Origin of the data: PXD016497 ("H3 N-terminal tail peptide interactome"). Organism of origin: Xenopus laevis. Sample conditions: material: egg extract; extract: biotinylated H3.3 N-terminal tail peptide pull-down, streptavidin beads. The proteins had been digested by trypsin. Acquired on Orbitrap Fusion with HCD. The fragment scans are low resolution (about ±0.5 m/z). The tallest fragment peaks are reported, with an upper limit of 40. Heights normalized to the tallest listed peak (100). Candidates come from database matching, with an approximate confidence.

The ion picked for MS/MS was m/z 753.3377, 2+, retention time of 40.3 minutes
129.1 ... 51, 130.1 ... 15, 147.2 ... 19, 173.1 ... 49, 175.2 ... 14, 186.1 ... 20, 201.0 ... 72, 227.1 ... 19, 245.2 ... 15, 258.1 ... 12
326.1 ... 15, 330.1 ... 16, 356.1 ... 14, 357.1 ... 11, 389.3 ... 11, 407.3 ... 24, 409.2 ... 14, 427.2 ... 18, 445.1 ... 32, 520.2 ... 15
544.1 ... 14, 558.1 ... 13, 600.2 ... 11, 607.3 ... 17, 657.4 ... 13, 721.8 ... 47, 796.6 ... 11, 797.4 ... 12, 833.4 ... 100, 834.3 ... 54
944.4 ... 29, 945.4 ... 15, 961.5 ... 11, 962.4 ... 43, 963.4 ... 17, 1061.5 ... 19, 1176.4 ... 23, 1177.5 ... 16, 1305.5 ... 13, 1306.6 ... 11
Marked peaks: 147.2 is y1+ +K; 407.3 is y3+ +ME; 520.2 is y4+ +I; 607.3 is y5+ +S; 833.4 is y7+ +PE; 962.4 is y8+ +E; 1061.5 is y9+ +V; 1176.4 is y10+ +D; 1305.5 is y11+ +E; 201.0 is b2+ +AE; 330.1 is b3+ +E; 445.1 is b4+ +D; 544.1 is b5+ +V; 129.1 is y1-H2O+; 258.1 is y2-H2O+; 944.4 is y8-H2O+; 427.2 is b4-H2O+; 173.1 is a2+; 834.3 is y7+ M+1; 963.4 is y8+ M+1; 1177.5 is y10+ M+1; 1306.6 is y11+ M+1
Matches:
* AEEDVEPESIMEK (near certain, 99%)
Formula: C62H100N14O27S; Error: +0.4 ppm; Matched intensity: 70%; Bond coverage: 9 of 12; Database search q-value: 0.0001; Precursor neutral mass: 1504.661 Da; Order not fixed by the main ion series: A1-E2, P7-E8, M11-E12